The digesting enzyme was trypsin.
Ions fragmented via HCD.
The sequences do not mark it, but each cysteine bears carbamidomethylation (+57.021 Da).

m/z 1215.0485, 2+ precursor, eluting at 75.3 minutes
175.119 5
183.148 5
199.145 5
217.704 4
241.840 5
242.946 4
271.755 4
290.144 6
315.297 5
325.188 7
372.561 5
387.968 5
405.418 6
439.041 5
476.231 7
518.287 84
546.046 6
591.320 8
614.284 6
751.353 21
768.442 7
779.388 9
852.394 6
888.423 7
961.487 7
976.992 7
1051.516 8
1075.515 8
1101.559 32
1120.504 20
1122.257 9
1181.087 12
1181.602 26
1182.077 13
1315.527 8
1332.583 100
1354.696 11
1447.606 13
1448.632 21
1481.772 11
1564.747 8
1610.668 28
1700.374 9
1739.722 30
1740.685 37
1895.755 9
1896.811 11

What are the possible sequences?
{"VVSTFGVEYDPDTMQFHWDR": "99%"}

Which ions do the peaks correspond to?
1332.583 y_10
1739.722 y_13
1610.668 y_12
1120.504 y_8
1447.606 y_11
591.320 b_6
888.423 y_6
476.231 y_3
290.144 y_2
199.145 b_2
175.119 y_1

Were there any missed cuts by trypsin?
None were missed.

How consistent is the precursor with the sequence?
We calculate m/z 1215.0470, so the error is +1.3 ppm.